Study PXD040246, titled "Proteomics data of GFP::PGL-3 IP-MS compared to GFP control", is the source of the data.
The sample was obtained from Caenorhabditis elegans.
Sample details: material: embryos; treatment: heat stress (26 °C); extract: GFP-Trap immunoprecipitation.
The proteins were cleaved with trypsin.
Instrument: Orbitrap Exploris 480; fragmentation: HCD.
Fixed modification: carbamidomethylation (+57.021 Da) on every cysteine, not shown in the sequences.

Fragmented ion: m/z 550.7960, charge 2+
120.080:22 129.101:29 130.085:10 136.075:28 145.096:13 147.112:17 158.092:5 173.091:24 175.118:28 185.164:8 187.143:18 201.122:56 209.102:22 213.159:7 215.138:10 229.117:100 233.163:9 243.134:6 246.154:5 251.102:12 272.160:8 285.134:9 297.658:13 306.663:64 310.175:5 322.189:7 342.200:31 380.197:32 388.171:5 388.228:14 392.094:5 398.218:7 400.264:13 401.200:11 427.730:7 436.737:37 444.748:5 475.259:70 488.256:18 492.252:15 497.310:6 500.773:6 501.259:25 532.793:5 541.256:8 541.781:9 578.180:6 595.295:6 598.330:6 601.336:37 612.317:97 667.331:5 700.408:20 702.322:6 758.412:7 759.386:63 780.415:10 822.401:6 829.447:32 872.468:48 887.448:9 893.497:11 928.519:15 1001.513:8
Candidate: VELFHSAAAR
Match confidence: very strong
Elemental formula: C49H77N15O14 | Monoisotopic mass: 1099.5774 Da | Mass error: +0.0 ppm | Matched intensity: 62% | Cleavages seen: 8 of 9 | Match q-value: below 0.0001 | Precursor neutral mass: 1099.577 Da | Residues the ladder does not order: none
What each peak is: immonium F (120.080), y1-NH3 (158.092), y1 (175.118), a2 (201.122), EL-CO internal (215.138), b2 (229.117), EL internal (243.134), y2 (246.154), FH internal (285.134), y6-H2O^2+ (297.658), y6^2+ (306.663), b3 (342.200), y7^2+ (380.197), y4 (388.228), LFH internal (398.218), y8-H2O^2+ (427.730), y8^2+ (436.737), y5 (475.259), y9-H2O^2+ (492.252), y9^2+ (501.259), y6-NH3 (595.295), y6 (612.317), y7 (759.386), y8 (872.468), y9 (1001.513)